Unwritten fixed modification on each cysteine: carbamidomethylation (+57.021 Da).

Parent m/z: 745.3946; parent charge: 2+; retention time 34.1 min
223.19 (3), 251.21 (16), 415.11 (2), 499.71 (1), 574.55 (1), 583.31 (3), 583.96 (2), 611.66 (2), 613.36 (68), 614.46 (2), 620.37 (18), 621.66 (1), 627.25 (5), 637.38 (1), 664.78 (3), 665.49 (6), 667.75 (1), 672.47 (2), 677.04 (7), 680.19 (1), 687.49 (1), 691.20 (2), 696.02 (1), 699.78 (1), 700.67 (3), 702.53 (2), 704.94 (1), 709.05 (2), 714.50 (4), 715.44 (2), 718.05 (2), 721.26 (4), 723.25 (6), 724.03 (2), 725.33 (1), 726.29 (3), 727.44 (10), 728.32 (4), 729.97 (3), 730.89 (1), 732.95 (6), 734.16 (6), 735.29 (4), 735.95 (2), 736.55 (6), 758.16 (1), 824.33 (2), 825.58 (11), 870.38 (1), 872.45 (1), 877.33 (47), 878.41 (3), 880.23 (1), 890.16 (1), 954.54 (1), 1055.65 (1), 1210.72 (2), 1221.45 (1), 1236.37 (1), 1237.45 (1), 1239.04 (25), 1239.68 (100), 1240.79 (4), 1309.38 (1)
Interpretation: HLPSTEPDPHVVR[+6.0201] [near certain]
Chemical formula: C59[13C]6H102N20O20
Calculated monoisotopic mass: 1488.7781 Da
Intensity explained: 68%
Order not fixed by the main ion series: P3-E6, P7-D8, P9-R13
Assigned peaks:
a(2) 223.19
b(2) 251.21
y(5) 613.36
y(5) isotope 614.46
y(11)^2 620.37
b(6) 665.49
y(12)^2 677.04
p-H2O^2 736.55
y(7) 825.58
b(8) 877.33
b(8) isotope 878.41
y(11) 1239.68
y(11) isotope 1240.79

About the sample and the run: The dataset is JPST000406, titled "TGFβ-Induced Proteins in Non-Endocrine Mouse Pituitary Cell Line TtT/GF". Species: Mus musculus. Sample conditions: strain: TtT/GF; material: cultured cells; silac mix: vehicle (light) and TGFβ (heavy); fraction: fraction 11. The proteins had been digested by trypsin. Spectra were acquired on LTQ Orbitrap. MS2 resolution: low (0.5 m/z tolerance).